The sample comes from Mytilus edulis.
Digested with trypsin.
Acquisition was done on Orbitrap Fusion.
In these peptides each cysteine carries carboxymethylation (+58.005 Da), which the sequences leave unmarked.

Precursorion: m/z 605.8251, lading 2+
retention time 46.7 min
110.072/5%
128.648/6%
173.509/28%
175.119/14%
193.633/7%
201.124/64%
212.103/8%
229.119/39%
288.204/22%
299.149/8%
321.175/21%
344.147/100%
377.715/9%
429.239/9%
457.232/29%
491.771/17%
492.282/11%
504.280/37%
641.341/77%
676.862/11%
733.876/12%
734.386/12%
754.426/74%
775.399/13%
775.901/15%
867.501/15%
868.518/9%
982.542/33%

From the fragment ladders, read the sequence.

Precursor at m/z 605.8251 and 2+, hence neutral mass 1209.636 Da.

Reading the y ions from the C-terminus, with water plus a proton (19.018) as the start:
y1 175.119: +156.101 = R
y2 288.204: +113.085 = L/I
y4 504.280: +216.076 = a gap, perhaps D + T, or E + S
y5 641.341: +137.061 = H
y6 754.426: +113.085 = L/I
y7 867.501: +113.075 = L/I
y8 982.542: +115.041 = D
Last y -> MH+ (whole peptide): 228.10 = a gap, perhaps D + L/I, or E + V, or M + P, or N + N

b series read N-terminus first; origin at a proton (1.007):
b2 229.119: +228.112 = a gap, perhaps D + L/I, or E + V, or M + P
b3 344.147: +115.028 = D
b4 457.232: +113.085 = L/I

From these steps alone: <gap 228.112>DLLH<gap 216.076>LR. Mass does not tell L from I, so L stands for either.

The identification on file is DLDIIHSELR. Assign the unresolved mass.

228.112 Da is DL, whose residues add up to 228.111.
216.076 Da is SE, whose residues add up to 216.075.
Total: 1209.635 Da calculated, 1209.636 Da from the precursor.

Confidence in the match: 99%
Marked peaks:
344.147  b3
641.341  y5
754.426  y6
201.124  a2
229.119  b2
504.280  y4
982.542  y8
457.232  b4
288.204  y2
321.175  y5++
491.771  y8++
867.501  y7
175.119  y1
377.715  y6++
429.239  a4
110.072  imm(H)